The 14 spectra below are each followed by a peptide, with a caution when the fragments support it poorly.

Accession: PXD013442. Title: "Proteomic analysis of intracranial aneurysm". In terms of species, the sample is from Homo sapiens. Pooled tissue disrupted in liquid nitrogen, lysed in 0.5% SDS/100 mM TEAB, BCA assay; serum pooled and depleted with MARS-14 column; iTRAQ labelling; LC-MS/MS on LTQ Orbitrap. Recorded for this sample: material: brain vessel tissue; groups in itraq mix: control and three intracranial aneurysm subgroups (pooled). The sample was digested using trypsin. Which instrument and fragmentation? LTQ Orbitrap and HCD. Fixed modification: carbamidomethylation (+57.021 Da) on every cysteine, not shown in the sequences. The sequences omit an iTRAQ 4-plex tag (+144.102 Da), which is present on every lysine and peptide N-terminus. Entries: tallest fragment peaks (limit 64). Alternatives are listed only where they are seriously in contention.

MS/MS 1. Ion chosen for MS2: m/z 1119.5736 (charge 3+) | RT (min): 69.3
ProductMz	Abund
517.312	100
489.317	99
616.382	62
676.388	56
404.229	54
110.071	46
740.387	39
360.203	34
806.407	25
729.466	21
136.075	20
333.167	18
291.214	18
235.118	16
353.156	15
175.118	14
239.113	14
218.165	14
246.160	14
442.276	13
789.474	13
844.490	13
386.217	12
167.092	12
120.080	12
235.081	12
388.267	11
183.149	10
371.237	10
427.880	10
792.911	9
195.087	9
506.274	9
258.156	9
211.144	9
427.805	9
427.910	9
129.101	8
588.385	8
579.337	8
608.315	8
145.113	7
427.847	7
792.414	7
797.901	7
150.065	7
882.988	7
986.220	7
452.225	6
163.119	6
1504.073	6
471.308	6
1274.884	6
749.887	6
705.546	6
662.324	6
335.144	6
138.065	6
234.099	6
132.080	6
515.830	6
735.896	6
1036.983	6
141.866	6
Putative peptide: TTGIVLDSGDGVTHNVPIYEGYALPHAIM[+15.9949]R
How sure: probable, 90%
Alternative assignments: none close
Fragment annotation: 110.071 (imm. H), 136.075 (imm. Y), 175.118 (y1), 183.149 (internal PI-CO), 211.144 (internal PI), 218.165 (a1), 235.118 (internal PH), 239.113 (internal TH), 246.160 (b1), 258.156 (y2-CH4SO), 335.144 (internal THN-H2O), 353.156 (internal THN), 386.217 (b3-H2O), 404.229 (b3), 442.276 (y4-CH4SO), 452.225 (internal VTHN), 489.317 (a4), 506.274 (y4), 517.312 (b4), 579.337 (y5-CH4SO), 588.385 (a5), 616.382 (b5), 676.388 (y6-CH4SO), 729.466 (b6), 740.387 (y6), 789.474 (y7-CH4SO), 797.901 (b15-NH3++), 806.407 (b15++), 844.490 (b7)

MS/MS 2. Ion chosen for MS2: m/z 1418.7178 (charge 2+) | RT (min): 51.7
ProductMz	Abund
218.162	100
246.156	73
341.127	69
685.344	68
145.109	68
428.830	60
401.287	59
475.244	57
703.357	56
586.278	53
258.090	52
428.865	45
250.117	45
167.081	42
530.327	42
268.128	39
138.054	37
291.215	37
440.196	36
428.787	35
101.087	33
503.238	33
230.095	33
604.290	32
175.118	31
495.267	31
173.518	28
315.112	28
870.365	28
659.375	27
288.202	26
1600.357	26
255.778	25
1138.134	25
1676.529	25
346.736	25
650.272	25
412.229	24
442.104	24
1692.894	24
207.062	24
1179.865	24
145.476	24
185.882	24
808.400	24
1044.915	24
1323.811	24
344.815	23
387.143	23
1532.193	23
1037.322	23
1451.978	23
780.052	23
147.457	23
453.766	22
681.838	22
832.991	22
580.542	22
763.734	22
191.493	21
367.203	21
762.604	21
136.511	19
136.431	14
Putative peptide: TPCTVSCNIPVVSGKECEEIIR
How sure: probable, 90%
Alternative assignments: none close
Fragment annotation: 145.109 (cleaved tag), 175.118 (y1), 218.162 (a1), 246.156 (b1), 288.202 (y2), 401.287 (y3), 475.244 (a3), 503.238 (b3), 530.327 (y4), 586.278 (b4-H2O), 604.290 (b4), 659.375 (y5), 685.344 (b5-H2O), 703.357 (b5)

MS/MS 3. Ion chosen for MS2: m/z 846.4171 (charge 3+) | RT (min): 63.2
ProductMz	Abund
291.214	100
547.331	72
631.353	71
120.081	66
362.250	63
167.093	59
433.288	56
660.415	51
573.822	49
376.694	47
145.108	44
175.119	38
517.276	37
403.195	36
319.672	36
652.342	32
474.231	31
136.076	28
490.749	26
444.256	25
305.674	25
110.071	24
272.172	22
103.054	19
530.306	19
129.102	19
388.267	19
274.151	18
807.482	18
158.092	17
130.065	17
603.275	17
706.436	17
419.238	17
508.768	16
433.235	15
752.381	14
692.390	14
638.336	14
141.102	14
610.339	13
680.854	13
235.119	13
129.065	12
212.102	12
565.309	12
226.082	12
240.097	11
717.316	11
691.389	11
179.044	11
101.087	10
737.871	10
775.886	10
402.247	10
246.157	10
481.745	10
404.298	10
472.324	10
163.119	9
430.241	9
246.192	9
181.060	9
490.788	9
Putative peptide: EEAENTLQSFRQDVDNASLAR
How sure: probable, 90%
Alternative assignments: none close
Fragment annotation: 120.081 (imm. F), 145.108 (cleaved tag), 158.092 (y1-NH3), 175.119 (y1), 246.157 (y2), 274.151 (b1), 403.195 (b2), 474.231 (b3), 603.275 (b4), 631.353 (y6), 717.316 (b5)

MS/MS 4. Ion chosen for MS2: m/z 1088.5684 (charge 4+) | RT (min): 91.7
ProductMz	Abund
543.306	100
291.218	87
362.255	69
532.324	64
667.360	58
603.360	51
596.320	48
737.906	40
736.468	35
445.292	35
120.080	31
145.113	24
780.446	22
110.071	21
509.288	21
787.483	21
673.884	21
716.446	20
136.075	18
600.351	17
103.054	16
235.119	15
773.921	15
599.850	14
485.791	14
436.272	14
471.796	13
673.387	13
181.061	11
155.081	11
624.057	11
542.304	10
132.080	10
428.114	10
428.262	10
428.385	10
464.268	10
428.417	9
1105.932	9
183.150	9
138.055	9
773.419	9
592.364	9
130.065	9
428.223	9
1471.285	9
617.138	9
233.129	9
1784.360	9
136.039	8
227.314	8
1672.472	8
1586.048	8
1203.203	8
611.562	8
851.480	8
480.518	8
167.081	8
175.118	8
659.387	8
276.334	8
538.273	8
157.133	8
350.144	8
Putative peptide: YGVKPHDIFEANDLFENTNHTQVQSTLLALASM[+15.9949]AK
How sure: probable, 90%
Alternative assignments: none close
Fragment annotation: 110.071 (imm. H), 120.080 (imm. F), 136.075 (imm. Y), 235.119 (internal PH), 291.218 (y1), 362.255 (y2), 436.272 (a3), 445.292 (y3-CH4SO), 464.268 (b3), 485.791 (b6++), 509.288 (y3), 532.324 (y4-CH4SO), 543.306 (b7++), 596.320 (y4), 599.850 (b8++), 600.351 (b8++ isotope), 603.360 (y5-CH4SO), 667.360 (y5), 673.387 (b9++), 673.884 (b9++ isotope), 716.446 (y6-CH4SO), 736.468 (b4), 737.906 (b10++), 773.419 (b11++), 773.921 (b11++ isotope), 780.446 (y6), 787.483 (y7-CH4SO), 851.480 (y7)

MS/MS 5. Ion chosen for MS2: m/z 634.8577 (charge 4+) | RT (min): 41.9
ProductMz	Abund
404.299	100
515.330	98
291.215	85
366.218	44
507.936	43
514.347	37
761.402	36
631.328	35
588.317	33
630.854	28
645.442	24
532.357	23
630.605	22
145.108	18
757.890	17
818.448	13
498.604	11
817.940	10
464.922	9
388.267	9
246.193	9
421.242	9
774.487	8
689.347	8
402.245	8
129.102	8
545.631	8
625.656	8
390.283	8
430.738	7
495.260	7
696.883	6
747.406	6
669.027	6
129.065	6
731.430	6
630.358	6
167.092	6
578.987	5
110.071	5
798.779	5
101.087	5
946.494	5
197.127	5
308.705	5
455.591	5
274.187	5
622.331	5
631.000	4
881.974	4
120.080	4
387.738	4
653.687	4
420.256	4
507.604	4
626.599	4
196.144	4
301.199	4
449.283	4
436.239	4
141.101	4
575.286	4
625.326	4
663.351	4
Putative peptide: AQKDEEKMEIQEIQLK
How sure: confident, 99%
Alternative assignments: none close
Fragment annotation: 145.108 (cleaved tag), 274.187 (y1-NH3), 291.215 (y1), 308.705 (b3++), 366.218 (b4++), 402.245 (internal EK), 404.299 (y2), 421.242 (b7+++), 430.738 (b5++), 464.922 (b8+++), 495.260 (b6++), 507.936 (b9+++), 514.347 (y3-H2O), 515.330 (y3-NH3), 532.357 (y3), 545.631 (b10+++), 588.317 (b11+++), 630.358 (precursor-H2O++++), 630.605 (precursor-NH3++++), 630.854 (precursor-NH3++++ isotope), 631.328 (b12+++), 645.442 (y4), 669.027 (b13+++), 696.883 (b8++), 731.430 (b4), 761.402 (b9++), 774.487 (y5), 817.940 (b10++), 818.448 (b10++ isotope), 881.974 (b11++), 946.494 (b12++)

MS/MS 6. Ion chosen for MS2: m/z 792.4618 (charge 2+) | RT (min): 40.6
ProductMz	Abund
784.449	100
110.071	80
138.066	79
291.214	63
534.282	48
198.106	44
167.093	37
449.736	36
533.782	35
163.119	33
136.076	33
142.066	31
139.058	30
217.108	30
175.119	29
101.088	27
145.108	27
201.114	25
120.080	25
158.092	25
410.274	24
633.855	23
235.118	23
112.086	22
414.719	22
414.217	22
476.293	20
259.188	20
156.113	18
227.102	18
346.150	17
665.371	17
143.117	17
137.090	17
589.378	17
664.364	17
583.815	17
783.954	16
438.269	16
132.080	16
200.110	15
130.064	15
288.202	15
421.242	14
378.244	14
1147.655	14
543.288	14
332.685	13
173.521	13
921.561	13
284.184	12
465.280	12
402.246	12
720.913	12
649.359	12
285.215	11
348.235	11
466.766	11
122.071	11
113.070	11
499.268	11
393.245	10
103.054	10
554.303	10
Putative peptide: RHPEYAVSVLLR
How sure: confident, 99%
Alternative assignments: none close
Fragment annotation: 110.071 (imm. H), 112.086 (imm. R-NH3), 136.076 (imm. Y), 145.108 (cleaved tag), 158.092 (y1-NH3), 175.119 (y1), 288.202 (y2), 410.274 (a2), 421.242 (b2-NH3), 438.269 (b2), 449.736 (b6++), 499.268 (b7++), 533.782 (b8-H2O++), 664.364 (b4), 783.954 (precursor-NH3++)

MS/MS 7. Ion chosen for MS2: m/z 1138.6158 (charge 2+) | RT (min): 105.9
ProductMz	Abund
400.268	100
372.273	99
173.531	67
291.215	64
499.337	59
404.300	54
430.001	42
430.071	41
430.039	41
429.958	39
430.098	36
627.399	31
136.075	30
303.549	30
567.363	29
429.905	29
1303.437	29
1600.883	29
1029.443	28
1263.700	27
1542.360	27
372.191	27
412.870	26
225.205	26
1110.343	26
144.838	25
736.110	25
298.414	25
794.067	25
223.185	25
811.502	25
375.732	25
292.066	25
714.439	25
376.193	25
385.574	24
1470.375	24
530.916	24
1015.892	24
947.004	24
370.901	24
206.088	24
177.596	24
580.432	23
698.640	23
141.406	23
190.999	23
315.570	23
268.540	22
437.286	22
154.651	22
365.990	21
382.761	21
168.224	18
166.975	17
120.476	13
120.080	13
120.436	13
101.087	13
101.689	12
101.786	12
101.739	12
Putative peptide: VGVVQFSNDVFPEFYLK
How sure: probable, 90%
Alternative assignments: none close
Fragment annotation: 120.080 (imm. F), 136.075 (imm. Y), 291.215 (y1), 372.273 (a3), 400.268 (b3), 404.300 (y2), 499.337 (b4), 567.363 (y3), 627.399 (b5), 714.439 (y4)

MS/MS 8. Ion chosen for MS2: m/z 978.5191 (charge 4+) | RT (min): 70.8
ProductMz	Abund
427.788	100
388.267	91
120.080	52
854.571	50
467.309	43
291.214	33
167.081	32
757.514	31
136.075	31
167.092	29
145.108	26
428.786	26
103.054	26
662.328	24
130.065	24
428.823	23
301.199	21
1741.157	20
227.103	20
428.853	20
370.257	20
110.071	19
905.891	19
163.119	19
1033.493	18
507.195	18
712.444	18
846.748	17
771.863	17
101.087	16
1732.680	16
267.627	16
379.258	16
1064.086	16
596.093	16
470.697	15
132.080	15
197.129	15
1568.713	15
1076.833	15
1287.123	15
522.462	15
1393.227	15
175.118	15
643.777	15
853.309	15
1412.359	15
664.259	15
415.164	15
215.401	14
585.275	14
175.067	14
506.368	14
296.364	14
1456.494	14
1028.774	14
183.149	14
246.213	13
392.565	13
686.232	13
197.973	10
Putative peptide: SCDKTHTCPPCPAPELLGGPSVFLFPPKPK
How sure: possible, 60%
Alternative assignments: none close
Fragment annotation: 110.071 (imm. H), 120.080 (imm. F), 145.108 (cleaved tag), 291.214 (y1), 370.257 (y2-H2O), 379.258 (y4++), 388.267 (y2), 427.788 (y5++), 467.309 (internal PPK), 507.195 (b3), 757.514 (y4), 854.571 (y5)

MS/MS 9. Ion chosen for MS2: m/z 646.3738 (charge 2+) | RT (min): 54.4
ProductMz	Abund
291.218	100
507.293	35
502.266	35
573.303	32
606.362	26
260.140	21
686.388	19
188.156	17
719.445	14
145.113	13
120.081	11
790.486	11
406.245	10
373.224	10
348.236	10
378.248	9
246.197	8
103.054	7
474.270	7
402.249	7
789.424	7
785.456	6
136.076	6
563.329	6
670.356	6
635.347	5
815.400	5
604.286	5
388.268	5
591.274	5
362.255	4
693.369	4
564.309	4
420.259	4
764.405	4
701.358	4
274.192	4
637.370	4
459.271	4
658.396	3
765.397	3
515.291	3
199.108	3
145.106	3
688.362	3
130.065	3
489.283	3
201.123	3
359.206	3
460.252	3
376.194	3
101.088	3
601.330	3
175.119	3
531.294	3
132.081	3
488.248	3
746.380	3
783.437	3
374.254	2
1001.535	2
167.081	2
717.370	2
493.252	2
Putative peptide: DLEALVTDK
How sure: confident, 99%
Alternative assignments: none close
Fragment annotation: 201.123 (internal VT), 260.140 (b1), 274.192 (y1-NH3), 291.218 (y1), 373.224 (b2), 406.245 (y2), 474.270 (a3), 489.283 (y3-H2O), 502.266 (b3), 507.293 (y3), 573.303 (b4), 606.362 (y4), 637.370 (precursor-H2O++), 658.396 (a5), 686.388 (b5), 719.445 (y5), 785.456 (b6), 790.486 (y6), 1001.535 (b8)

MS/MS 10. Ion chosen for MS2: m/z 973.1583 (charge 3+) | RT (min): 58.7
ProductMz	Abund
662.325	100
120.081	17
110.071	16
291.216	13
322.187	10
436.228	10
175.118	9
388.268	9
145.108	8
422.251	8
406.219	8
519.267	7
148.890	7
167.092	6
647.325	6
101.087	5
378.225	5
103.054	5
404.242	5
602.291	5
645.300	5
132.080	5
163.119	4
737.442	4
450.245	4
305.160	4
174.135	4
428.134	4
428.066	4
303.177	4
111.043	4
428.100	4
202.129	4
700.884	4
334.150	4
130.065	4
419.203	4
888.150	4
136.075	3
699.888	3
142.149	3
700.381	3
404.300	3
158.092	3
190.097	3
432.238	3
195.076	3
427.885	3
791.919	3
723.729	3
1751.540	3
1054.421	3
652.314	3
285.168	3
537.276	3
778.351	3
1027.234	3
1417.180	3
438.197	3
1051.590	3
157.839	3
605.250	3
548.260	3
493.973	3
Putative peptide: GTFSQLSELHCDKLHVDPENFR
How sure: probable, 90%
Alternative assignments: none close
Fragment annotation: 110.071 (imm. H), 120.081 (imm. F), 145.108 (cleaved tag), 158.092 (y1-NH3), 174.135 (a1), 175.118 (y1), 202.129 (b1), 285.168 (b2-H2O), 303.177 (b2), 305.160 (y2-NH3), 322.187 (y2), 419.203 (y3-NH3), 422.251 (a3), 432.238 (b3-H2O), 436.228 (y3), 450.245 (b3), 519.267 (b4-H2O), 537.276 (b4), 548.260 (internal CDK), 645.300 (y5-NH3), 647.325 (b5-H2O), 662.325 (y5), 699.888 (y10++)

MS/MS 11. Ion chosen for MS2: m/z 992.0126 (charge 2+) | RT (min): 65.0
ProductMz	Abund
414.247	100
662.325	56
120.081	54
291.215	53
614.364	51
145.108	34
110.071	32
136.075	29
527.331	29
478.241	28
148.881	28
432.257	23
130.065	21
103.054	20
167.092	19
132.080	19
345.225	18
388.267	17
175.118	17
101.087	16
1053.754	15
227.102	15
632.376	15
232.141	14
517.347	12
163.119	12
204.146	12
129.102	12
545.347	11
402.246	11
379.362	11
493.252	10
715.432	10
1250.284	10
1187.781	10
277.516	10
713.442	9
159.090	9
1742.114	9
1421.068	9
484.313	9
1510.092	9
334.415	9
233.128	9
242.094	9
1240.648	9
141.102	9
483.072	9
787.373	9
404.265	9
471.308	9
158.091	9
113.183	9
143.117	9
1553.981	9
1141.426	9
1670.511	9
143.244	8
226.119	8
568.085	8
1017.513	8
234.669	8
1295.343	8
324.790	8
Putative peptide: SISISVAGGGGGFGAAGGFGGR
How sure: probable, 90%
Alternative assignments: none close
Fragment annotation: 120.081 (imm. F), 145.108 (cleaved tag), 158.091 (y1-NH3), 175.118 (y1), 204.146 (a1), 232.141 (b1), 345.225 (b2), 404.265 (a3), 414.247 (b3-H2O), 432.257 (b3), 493.252 (y5), 517.347 (a4), 527.331 (b4-H2O), 545.347 (b4), 614.364 (b5-H2O), 632.376 (b5)

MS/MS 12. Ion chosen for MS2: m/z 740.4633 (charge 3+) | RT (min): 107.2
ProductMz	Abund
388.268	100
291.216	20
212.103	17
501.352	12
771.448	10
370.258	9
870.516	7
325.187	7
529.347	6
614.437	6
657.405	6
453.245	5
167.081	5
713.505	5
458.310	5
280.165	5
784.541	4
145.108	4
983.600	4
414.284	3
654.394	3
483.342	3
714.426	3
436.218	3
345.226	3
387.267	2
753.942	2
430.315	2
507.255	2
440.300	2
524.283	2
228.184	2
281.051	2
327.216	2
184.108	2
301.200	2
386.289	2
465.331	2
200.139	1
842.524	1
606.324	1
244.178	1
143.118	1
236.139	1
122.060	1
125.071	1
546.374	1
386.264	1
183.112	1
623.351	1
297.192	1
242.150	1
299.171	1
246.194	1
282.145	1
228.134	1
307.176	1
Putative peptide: VTIAQGGVLPNIQAVLLPK
How sure: confident, 99%
Alternative assignments: none close
Fragment annotation: 145.108 (cleaved tag), 184.108 (internal PN-CO), 200.139 (internal NI-CO), 212.103 (internal PN), 228.134 (internal NI), 242.150 (internal IQ), 244.178 (b1), 291.216 (y1), 299.171 (internal QAV), 325.187 (internal LPN), 327.216 (b2-H2O), 345.226 (b2), 370.258 (y2-H2O), 388.268 (y2), 430.315 (a3), 440.300 (b3-H2O), 453.245 (internal PNIQ), 458.310 (b3), 483.342 (y3-H2O), 501.352 (y3), 524.283 (internal PNIQA), 529.347 (b4), 614.437 (y4), 623.351 (internal PNIQAV), 657.405 (b5), 713.505 (y5), 714.426 (b6), 771.448 (b7), 784.541 (y6), 842.524 (a8), 870.516 (b8), 983.600 (b9)

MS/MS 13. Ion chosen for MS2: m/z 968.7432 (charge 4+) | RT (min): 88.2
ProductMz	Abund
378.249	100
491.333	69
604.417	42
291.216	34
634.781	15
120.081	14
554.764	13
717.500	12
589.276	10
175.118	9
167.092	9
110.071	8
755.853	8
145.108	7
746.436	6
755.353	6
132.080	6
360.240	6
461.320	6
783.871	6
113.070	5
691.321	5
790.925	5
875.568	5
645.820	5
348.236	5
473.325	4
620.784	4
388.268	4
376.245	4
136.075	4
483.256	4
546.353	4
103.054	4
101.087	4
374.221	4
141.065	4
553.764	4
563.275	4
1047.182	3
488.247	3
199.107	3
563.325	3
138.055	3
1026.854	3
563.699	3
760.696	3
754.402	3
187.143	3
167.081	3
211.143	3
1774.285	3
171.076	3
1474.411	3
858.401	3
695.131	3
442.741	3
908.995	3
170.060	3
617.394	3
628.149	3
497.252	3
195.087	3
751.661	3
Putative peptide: KEAESCDCLQGFQLTHSLGGGTGSGMGTLLISK
How sure: likely, 70%
Alternative assignments: KEAESCDCLQGFQLTHSLGGGTGSGMGTLLLSK (unlikely, 30%)
I/L variants: identical fragment masses.
Fragment annotation (top candidate): 110.071 (imm. H), 120.081 (imm. F), 145.108 (cleaved tag), 291.216 (y1), 360.240 (y2-H2O), 378.249 (y2), 473.325 (y3-H2O), 488.247 (b6-H2O++), 491.333 (y3), 497.252 (b6++), 546.353 (b2), 554.764 (b7++), 604.417 (y4), 617.394 (b3), 634.781 (b8++), 691.321 (b9++), 717.500 (y5), 746.436 (b4), 755.353 (b10++), 755.853 (b10++ isotope), 760.696 (b17+++), 783.871 (b11++), 875.568 (y7), 908.995 (y18++)

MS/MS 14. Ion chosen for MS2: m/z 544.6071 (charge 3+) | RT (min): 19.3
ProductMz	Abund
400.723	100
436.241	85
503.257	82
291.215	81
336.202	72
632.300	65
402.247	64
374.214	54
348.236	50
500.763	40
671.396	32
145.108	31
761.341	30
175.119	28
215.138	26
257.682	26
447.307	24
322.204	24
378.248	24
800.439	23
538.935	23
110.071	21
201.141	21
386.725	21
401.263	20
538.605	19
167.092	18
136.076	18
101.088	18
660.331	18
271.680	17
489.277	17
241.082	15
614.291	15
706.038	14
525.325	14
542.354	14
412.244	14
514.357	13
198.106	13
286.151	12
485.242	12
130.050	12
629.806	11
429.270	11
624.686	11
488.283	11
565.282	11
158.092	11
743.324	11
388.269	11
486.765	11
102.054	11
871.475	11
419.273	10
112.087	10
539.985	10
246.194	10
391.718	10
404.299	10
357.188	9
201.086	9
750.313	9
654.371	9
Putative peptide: RQLEEAEEEAQR
How sure: confident, 99%
Alternative assignments: none close
Fragment annotation: 102.054 (imm. E), 112.087 (imm. R-NH3), 145.108 (cleaved tag), 158.092 (y1-NH3), 175.119 (y1), 201.086 (internal EA), 215.138 (b2++), 271.680 (b3++), 286.151 (y2-NH3), 336.202 (b4++), 357.188 (y3-NH3), 374.214 (y3), 391.718 (b5-H2O++), 400.723 (b5++), 412.244 (b2-NH3), 429.270 (b2), 436.241 (b6++), 485.242 (y4-H2O), 500.763 (b7++), 503.257 (y4), 514.357 (a3), 525.325 (b3-NH3), 538.605 (precursor-H2O+++), 538.935 (precursor-NH3+++), 542.354 (b3), 565.282 (b8++), 614.291 (y5-H2O), 629.806 (b9++), 632.300 (y5), 654.371 (b4-NH3), 671.396 (b4), 761.341 (y6), 800.439 (b5), 871.475 (b6)